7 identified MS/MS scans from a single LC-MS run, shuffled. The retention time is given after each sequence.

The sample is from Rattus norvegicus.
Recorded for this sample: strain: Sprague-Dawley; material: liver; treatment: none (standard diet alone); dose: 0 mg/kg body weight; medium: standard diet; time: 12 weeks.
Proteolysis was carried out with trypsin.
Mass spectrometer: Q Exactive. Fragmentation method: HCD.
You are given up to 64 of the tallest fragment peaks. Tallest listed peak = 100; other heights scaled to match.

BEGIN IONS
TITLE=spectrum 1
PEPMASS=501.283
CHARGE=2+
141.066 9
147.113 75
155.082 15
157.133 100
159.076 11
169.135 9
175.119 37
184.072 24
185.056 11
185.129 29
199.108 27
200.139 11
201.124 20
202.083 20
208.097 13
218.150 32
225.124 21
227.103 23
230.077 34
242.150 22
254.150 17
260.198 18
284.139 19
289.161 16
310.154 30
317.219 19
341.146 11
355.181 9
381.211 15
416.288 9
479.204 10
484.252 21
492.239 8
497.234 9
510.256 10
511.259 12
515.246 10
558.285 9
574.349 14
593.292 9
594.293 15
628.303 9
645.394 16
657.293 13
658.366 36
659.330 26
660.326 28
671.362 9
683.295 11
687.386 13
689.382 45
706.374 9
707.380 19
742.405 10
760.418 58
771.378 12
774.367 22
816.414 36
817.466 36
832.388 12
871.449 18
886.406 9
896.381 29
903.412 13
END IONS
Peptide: LQDGTAVAVK
Confidence in the match: 98%
Assignments: y1 at 147.113, y8 at 760.418, b2 at 242.150, b2-NH3 at 225.124, y3 at 317.219, y9-NH3 at 871.449, y7 at 645.394, y8-H2O at 742.405, b5 at 515.246, y4 at 416.288, b5-H2O at 497.234
tR = 44.7 min

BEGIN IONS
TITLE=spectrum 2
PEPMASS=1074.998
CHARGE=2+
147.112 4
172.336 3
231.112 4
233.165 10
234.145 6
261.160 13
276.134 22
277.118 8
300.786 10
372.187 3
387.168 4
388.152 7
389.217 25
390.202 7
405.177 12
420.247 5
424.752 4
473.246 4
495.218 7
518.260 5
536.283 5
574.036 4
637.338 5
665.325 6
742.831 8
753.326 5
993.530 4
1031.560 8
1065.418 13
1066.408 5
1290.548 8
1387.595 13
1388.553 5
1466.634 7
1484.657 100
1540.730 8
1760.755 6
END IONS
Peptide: LFQFEPPGTESYSMDSVSK
Confidence in the match: 99%
Assignments: y14 at 1484.657, b3 at 389.217, int FQ at 276.134, b2 at 261.160, y13 at 1387.595, int QFE at 405.177, a2 at 233.165, y14(2+) at 742.831, y12 at 1290.548, int FE at 277.118, b13-NH3 at 1466.634, y2 at 234.145, b5 at 665.325, y16 at 1760.755, y4 at 420.247, b4 at 536.283, y1 at 147.112, b3-NH3 at 372.187
tR = 118.1 min

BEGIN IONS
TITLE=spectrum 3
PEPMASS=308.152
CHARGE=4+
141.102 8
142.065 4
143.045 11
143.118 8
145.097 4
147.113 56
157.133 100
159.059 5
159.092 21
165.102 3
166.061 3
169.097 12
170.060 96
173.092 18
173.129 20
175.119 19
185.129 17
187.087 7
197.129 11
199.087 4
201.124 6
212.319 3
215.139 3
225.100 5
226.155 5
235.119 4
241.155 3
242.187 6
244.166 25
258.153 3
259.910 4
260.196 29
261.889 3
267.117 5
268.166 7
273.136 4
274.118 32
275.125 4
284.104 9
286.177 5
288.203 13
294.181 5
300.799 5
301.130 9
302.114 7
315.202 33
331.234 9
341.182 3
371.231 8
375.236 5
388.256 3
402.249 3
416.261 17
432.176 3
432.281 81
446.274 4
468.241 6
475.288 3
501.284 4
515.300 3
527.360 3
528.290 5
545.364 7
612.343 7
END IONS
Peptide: WMYHHSQLK
Confidence in the match: 99%
Assignments: y1 at 147.113, y2 at 260.196, imm(W) at 159.092, y3-NH3 at 371.231, y5 at 612.343, y2-H2O at 242.187, y4 at 475.288, y3 at 388.256
tR = 38.5 min

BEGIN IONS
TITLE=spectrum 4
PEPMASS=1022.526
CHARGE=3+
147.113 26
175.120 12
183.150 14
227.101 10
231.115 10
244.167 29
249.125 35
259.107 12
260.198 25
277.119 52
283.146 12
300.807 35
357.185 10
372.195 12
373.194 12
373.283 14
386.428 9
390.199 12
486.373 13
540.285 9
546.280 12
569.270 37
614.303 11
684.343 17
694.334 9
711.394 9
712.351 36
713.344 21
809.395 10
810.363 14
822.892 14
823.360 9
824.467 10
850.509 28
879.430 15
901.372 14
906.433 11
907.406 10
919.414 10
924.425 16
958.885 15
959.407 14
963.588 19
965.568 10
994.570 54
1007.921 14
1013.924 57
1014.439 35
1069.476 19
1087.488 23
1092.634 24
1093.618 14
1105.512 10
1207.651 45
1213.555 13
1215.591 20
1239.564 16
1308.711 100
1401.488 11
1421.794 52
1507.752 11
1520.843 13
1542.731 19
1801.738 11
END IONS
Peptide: EFIANHPDYKQDSVITDEINYSLILK
Confidence in the match: 99%
Assignments: y11 at 1308.711, y12 at 1421.794, b2 at 277.119, y10 at 1207.651, b6 at 712.351, a2 at 249.125, y7 at 850.509, y1 at 147.113, y2 at 260.198, y9 at 1092.634, b9 at 1087.488, b10 at 1215.591, y8 at 963.588, b9-H2O at 1069.476, b8 at 924.425, b15(2+) at 879.430, b14(2+) at 822.892, y3 at 373.283, y13 at 1520.843, y4 at 486.373, b3-H2O at 372.195, b2-H2O at 259.107, b3 at 390.199, b7 at 809.395, b8-NH3 at 907.406, y12(2+) at 711.394, b6-H2O at 694.334
tR = 128.3 min

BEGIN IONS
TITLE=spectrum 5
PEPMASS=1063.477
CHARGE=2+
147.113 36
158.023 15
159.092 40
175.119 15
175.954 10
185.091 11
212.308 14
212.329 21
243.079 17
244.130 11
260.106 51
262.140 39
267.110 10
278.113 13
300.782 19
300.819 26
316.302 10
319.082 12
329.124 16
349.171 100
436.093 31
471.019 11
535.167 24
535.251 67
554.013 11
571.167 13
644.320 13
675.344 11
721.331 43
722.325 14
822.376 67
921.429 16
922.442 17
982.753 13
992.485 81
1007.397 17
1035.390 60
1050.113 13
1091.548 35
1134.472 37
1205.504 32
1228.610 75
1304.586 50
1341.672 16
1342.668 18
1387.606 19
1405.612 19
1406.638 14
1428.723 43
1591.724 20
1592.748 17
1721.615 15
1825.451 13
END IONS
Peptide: VC[+57.0215]C[+57.0215]DYSLHVAVTWWSDK
Confidence in the match: 99%
Assignments: y3 at 349.171, y8 at 992.485, y10 at 1228.610, y6 at 822.376, y4 at 535.251, b8 at 1035.390, b2 at 260.106, b11 at 1304.586, y5 at 721.331, y12 at 1428.723, imm(W) at 159.092, y2 at 262.140, b9 at 1134.472, y1 at 147.113, y9 at 1091.548, b10 at 1205.504, int C[+57.0215]C[+57.0215]D at 436.093, b4 at 535.167, b13 at 1591.724, b12 at 1405.612, b12-H2O at 1387.606, y2-H2O at 244.130
tR = 120.2 min

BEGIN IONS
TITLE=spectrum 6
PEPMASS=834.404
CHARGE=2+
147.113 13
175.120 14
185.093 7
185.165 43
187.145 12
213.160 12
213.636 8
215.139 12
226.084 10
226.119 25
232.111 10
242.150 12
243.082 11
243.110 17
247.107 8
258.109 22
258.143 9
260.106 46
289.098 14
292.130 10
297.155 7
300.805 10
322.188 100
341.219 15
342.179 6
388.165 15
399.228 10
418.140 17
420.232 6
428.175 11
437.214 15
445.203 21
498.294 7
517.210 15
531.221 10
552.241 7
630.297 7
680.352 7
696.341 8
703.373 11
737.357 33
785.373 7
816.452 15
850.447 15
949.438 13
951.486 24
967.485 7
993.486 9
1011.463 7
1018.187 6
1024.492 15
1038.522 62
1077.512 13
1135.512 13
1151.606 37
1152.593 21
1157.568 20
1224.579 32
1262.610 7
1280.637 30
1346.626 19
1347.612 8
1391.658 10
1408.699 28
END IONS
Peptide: VC[+57.0215]QELSTLGKDDFR
Confidence in the match: 99%
Assignments: y2 at 322.188, y9 at 1038.522, b2 at 260.106, y10 at 1151.606, y6 at 737.357, y11 at 1280.637, y12 at 1408.699, y8 at 951.486, int QE at 258.109, b12 at 1346.626, int C[+57.0215]QE at 418.140, y7 at 850.447, b3 at 388.165, y3 at 437.214, b4 at 517.210, int C[+57.0215]Q at 289.098, y1 at 175.120, int TL-CO at 187.145, int TL at 215.139, int C[+57.0215]QEL at 531.221, a2 at 232.111, y12-NH3(2+) at 696.341, y4 at 552.241, b5 at 630.297
tR = 76.4 min

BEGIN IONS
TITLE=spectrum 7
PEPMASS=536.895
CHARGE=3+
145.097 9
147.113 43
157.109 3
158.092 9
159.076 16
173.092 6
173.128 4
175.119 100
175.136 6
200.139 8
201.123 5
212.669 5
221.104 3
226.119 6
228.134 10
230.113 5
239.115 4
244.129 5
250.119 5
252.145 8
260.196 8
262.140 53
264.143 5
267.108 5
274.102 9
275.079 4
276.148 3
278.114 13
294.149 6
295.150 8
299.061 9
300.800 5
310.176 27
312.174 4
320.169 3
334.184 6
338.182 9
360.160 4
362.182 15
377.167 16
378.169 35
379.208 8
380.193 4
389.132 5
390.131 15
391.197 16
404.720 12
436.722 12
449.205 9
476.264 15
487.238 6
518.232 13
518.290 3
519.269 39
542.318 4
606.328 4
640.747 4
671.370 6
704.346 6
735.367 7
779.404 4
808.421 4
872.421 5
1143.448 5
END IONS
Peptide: TAGVHGDC[+57.0215]DDDKYR
Confidence in the match: 98%
Assignments: y1 at 175.119, int AGV at 228.134, y1-NH3 at 158.092, a2 at 145.097, y2 at 338.182, b2 at 173.092, y9 at 1143.448, b3 at 230.113, y10(2+) at 640.747, y2-H2O at 320.169, y1-H2O at 157.109
tR = 25.6 min